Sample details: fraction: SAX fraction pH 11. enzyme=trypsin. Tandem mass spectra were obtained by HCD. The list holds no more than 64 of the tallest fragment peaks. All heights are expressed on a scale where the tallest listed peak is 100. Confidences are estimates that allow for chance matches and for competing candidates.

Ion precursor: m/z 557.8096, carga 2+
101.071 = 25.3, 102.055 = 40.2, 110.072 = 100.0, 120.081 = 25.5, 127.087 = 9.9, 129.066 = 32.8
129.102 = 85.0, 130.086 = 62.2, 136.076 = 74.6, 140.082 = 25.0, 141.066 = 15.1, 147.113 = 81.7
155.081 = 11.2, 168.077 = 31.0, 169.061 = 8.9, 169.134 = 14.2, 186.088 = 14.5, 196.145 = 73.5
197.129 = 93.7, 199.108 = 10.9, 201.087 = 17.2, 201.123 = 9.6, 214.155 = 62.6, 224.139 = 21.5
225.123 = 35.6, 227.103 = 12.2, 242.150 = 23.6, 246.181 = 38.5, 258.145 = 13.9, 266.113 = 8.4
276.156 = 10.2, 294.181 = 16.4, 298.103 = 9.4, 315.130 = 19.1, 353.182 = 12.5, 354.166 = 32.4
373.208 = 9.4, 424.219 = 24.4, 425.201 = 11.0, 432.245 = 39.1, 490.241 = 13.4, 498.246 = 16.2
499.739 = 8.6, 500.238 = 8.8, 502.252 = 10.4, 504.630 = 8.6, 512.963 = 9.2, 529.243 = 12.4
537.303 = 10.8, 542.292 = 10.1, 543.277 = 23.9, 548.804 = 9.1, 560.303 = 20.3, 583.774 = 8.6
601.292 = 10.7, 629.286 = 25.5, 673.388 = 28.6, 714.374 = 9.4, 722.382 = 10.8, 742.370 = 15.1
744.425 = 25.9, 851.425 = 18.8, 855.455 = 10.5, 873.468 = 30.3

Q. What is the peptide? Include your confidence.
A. QIEALQGEVK
Confidence: near certain, 99%
Lower-ranked matches: none

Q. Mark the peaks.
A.
a1: 101.071
E immonium: 102.055
y1-H2O: 129.102
y1-NH3: 130.086
y1: 147.113
int QG: 186.088
int EA: 201.087
a2: 214.155
b2-H2O: 224.139
b2-NH3: 225.123
b2: 242.150
y2: 246.181
int QGE: 315.130
b3-H2O: 353.182
b3-NH3: 354.166
b4-H2O: 424.219
b4-NH3: 425.201
y4: 432.245
b5-H2O: 537.303
y5-H2O: 542.292
y5-NH3: 543.277
p-H2O^2: 548.804
y5: 560.303
y6: 673.388
b7-H2O: 722.382
y7: 744.425
b8-H2O: 851.425
y8-H2O: 855.455
y8: 873.468

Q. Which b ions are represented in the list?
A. b2.

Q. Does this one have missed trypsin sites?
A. None were missed.